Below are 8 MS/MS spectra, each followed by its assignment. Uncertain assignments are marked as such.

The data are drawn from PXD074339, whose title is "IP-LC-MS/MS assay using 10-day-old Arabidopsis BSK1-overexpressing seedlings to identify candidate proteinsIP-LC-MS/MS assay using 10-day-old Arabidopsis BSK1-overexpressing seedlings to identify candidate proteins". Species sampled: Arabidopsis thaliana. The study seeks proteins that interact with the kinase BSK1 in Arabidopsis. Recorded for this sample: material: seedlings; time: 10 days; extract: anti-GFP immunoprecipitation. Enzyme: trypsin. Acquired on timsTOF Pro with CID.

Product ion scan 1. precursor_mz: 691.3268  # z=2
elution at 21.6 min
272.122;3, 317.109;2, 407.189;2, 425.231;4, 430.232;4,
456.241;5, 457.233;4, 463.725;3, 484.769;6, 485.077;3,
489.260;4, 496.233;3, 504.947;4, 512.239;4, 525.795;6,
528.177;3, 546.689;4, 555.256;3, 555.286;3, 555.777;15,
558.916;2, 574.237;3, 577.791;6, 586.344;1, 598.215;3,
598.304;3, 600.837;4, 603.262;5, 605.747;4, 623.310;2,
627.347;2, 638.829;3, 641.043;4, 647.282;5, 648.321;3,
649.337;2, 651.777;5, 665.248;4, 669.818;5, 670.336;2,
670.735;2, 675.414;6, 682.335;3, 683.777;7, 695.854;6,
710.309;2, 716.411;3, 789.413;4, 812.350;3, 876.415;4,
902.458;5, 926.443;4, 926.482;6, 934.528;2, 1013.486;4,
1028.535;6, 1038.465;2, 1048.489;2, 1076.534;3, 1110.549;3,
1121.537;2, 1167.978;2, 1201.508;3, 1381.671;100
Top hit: SPSPSPFH[+57.0215]TPDR
Posterior probability: 0.25
Not ruled out: none of these, 0.75
Ions assigned: 682.335 y5; 926.443 y7; 463.725 y7++; 1013.486 y8; 1110.549 y9; 555.777 y9++; 272.122 b3; 876.415 b8-H2O

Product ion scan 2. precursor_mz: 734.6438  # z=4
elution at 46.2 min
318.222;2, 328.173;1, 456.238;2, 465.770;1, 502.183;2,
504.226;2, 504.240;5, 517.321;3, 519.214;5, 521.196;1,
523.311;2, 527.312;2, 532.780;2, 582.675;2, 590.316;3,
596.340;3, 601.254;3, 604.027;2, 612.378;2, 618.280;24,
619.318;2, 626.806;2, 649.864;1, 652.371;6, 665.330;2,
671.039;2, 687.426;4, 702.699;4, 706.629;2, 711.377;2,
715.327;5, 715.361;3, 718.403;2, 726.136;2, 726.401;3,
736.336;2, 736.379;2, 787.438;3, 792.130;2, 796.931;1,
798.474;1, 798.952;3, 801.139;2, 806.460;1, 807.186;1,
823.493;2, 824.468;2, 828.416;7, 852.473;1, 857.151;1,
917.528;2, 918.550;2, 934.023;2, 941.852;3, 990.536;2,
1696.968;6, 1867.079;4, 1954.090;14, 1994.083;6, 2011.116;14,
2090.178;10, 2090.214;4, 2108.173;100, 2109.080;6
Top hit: NPC[+57.0215]FVPIPGSGLTKLH[+57.0215]DKETGITQLR
Posterior probability: 0.15
Not ruled out: NPC[+57.0215]FVPIPGSGLTK[+57.0215]LHDKETGITQLR, 0.15; NPC[+57.0215]FVPIPGSGLTKLHD[+57.0215]KETGITQLR, 0.05; none of these, 0.65
Same sequence; the site is what is uncertain.
Ions assigned under the best match: 517.321 y4; 687.426 y6; 917.528 y8; 523.311 y9++; 1696.968 y14; 604.027 y15+++; 1867.079 y16; 934.023 y16++; 1954.090 y17; 2011.116 y18; 671.039 y18+++; 2108.173 y19; 806.460 y22+++; 519.214 b4; 618.280 b5; 715.327 b6; 828.416 b7; 612.378 y5-H2O; 1994.083 y18-NH3; 2090.178 y19-H2O; 502.183 b4-NH3; 601.254 b5-NH3

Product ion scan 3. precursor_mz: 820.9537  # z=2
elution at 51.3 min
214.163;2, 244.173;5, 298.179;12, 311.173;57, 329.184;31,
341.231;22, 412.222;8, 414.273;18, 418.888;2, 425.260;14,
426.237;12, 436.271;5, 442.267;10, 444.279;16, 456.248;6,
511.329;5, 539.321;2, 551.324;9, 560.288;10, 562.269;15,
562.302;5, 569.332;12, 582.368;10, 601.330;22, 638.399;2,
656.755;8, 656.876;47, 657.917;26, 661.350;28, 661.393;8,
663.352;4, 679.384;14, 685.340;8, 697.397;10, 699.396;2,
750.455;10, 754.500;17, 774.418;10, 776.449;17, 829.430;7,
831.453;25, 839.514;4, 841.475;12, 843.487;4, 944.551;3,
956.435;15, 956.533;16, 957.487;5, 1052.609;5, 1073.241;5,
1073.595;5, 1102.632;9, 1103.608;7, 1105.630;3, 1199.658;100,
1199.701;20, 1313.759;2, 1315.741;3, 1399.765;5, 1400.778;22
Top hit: [+57.0215]-ALSLPTGLGIVC[+57.0215]ASPK
Posterior probability: 0.75
Not ruled out: none of these, 0.25
Ions assigned: 562.269 y5; 661.350 y6; 774.418 y7; 831.453 y8; 1199.658 y12; 656.876 y13++; 1399.765 y14; 329.184 b3; 442.267 b4; 539.321 b5; 697.397 b7; 311.173 b3-H2O; 679.384 b7-H2O; 414.273 a4; 511.329 a5; 298.179 SLP internal; 426.237 PTGLG internal

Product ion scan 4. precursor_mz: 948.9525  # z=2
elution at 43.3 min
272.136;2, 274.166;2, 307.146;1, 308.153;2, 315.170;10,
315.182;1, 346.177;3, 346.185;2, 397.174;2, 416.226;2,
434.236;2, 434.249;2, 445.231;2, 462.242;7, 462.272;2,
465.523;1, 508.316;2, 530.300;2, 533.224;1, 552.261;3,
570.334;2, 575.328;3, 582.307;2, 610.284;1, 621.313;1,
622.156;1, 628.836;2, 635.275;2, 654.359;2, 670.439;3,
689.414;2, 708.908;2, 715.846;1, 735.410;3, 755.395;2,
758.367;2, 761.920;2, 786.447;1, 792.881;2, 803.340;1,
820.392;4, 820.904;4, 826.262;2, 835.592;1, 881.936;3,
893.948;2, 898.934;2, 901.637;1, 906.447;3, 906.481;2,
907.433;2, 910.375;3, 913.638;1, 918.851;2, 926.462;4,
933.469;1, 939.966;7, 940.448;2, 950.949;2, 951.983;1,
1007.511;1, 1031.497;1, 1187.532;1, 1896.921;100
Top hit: [+57.0215]-SIGFISDDVGLDADKC[+57.0215]K
Posterior probability: 0.40
Not ruled out: none of these, 0.60
Ions assigned: 307.146 y2; 621.313 y5; 906.447 y8; 820.392 y15++; 315.170 b3; 462.242 b4; 575.328 b5; 552.261 y10-NH3++; 939.966 precursor-H2O++; 940.448 precursor-NH3++; 1896.921 precursor

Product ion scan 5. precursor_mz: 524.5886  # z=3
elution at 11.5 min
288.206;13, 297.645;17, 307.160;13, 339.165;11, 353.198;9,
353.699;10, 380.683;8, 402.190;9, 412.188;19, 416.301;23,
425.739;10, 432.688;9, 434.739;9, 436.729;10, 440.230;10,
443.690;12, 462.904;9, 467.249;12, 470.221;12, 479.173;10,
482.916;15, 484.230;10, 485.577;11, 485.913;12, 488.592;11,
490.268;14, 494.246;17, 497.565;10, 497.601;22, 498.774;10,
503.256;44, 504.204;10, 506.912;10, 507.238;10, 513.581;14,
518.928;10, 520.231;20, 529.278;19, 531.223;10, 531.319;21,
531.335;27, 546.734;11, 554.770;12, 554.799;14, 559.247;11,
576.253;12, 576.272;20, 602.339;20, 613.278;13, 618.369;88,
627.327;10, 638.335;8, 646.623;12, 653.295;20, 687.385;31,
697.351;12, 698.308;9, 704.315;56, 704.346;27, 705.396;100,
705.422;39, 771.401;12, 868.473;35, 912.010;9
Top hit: [+57.0215]-M[+15.9949]DKAGQYSSDLRK
Posterior probability: 0.40
Not ruled out: M[+15.9949]DK[+57.0215]AGQYSSDLRK, 0.25; M[+15.9949]D[+57.0215]KAGQYSSDLRK, 0.10; none of these, 0.25
Same sequence; the site is what is uncertain.
Ions assigned under the best match: 416.301 y3; 531.319 y4; 618.369 y5; 705.396 y6; 353.198 y6++; 868.473 y7; 434.739 y7++; 576.253 b5; 704.315 b6; 687.385 y6-H2O; 503.256 precursor-CH4SO+++

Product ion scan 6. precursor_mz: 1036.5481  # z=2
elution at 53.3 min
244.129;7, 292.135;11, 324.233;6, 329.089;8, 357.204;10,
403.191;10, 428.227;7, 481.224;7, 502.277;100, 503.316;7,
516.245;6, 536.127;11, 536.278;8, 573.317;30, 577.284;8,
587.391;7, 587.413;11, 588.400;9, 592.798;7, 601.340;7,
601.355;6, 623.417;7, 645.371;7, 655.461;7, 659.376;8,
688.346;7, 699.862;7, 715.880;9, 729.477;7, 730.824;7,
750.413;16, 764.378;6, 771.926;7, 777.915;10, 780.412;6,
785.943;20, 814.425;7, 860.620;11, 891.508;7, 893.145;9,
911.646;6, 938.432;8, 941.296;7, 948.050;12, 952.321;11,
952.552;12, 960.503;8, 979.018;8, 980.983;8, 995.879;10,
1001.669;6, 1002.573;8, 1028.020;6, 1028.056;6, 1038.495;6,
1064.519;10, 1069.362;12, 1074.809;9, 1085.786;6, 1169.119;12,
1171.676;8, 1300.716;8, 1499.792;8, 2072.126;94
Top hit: FVVKIPEGMAVEQAAPLLC[+57.0215]
Posterior probability: 0.90
Matched intensity: 43%
Backbone bonds with an ion: 6 of 18
Stretches of unproven order: F1-I5, P6-V11, Q13-A14, P16-L17, L18-C19
Ions assigned: 292.135 y2; 502.277 y4; 573.317 y5; 587.391 b5; 1171.676 b11; 1300.716 b12; 1499.792 b14; 750.413 b14++; 785.943 b15++; 1028.056 precursor-NH3++; 2072.126 precursor; 324.233 PLL internal

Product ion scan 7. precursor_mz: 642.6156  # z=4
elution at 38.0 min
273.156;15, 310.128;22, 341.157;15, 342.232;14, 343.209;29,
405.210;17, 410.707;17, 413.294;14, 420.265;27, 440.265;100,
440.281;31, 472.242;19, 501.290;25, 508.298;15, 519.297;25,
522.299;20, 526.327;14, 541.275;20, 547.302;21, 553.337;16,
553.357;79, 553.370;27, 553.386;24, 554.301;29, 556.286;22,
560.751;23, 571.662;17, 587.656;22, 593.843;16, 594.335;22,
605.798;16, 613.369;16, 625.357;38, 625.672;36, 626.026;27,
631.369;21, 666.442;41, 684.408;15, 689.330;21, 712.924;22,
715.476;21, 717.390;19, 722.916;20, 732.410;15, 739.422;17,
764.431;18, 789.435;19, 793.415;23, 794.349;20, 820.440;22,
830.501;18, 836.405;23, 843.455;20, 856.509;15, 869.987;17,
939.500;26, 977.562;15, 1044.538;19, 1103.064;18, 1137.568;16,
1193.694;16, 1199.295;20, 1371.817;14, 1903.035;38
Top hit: [+57.0215]-FISKPNEVHKHPPAVYLLPPAR
Posterior probability: 0.10
Not ruled out: FISKPNEVHKH[+57.0215]PPAVYLLPPAR, 0.05; FISKPNEVH[+57.0215]KHPPAVYLLPPAR, 0.05; FISKPNEVHK[+57.0215]HPPAVYLLPPAR, 0.05; none of these, 0.75
Same sequence; the site is what is uncertain.
Ions assigned under the best match: 343.209 y3; 440.265 y4; 553.337 y5; 666.442 y6; 1193.694 y11; 405.210 b3; 820.440 b14++; 547.302 b14+++; 869.987 b15++

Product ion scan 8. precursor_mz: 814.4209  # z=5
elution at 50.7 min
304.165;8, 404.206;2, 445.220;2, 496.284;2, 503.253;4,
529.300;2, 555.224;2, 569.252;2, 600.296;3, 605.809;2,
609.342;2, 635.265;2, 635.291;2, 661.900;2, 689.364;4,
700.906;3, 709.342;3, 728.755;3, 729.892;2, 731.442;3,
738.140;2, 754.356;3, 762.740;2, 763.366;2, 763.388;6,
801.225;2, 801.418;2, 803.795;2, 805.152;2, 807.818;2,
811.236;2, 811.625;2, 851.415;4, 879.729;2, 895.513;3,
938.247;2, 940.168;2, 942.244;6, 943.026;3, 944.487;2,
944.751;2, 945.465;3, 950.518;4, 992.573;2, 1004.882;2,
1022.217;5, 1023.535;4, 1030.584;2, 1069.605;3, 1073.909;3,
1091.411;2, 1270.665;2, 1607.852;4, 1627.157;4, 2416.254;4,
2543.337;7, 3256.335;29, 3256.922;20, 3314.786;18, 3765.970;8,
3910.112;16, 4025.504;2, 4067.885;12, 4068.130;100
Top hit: [+57.0215]-ASHDSAKPPGSEPILFRQPTAGLQFQQVFLKDTDER
Posterior probability: 0.25
Not ruled out: ASH[+57.0215]DSAKPPGSEPILFRQPTAGLQFQQVFLKDTDER, 0.10; none of these, 0.65
Same sequence; the site is what is uncertain.
Ions assigned under the best match: 304.165 y2; 635.265 y5; 763.366 y6; 1023.535 y8; 763.388 y12++; 3314.786 y29; 555.224 b5; 754.356 b7; 851.415 b8; 2543.337 b24; 940.168 b26+++; 503.253 y8-H2O++